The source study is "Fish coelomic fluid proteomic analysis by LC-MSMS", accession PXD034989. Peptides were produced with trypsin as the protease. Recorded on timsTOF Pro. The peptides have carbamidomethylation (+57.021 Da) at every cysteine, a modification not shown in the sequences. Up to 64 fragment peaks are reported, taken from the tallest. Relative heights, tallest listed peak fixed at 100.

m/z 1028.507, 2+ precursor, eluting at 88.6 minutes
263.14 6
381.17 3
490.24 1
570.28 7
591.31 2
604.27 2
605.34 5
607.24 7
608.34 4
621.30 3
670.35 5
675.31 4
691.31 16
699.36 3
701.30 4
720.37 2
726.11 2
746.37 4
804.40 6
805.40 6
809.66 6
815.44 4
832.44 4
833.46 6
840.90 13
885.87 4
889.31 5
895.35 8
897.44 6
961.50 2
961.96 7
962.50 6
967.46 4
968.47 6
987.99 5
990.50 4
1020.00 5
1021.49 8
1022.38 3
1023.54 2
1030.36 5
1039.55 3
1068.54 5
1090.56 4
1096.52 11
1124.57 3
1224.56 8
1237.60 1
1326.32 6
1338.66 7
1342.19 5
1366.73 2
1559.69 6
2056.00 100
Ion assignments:
y3 +WER 490.24
y4 +N 604.27
y5 +S 691.31
y6 +I 804.40
y7 +Y 967.46
y9 +EQ 1224.56
y13 2+ 840.90
y14 2+ +L 897.44
b2 +VY 263.14
b5 +LQS 591.31
b8 +QLE 961.50
precursor-NH3 2+ 1020.00
precursor 2056.00
y6 isotope 805.40
Best hit: VYLQSQLEQYISNWER
Est. probability: 99%
Mods: none
Molecular formula: C93H138N24O29
Calculated mass: 2055.0062 Da
Matched intensity: 48%
Backbone bonds with an ion: 10 of 15
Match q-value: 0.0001
Order taken from the database: V1-Y2, Q4-S5, Q6-L7, W14-R16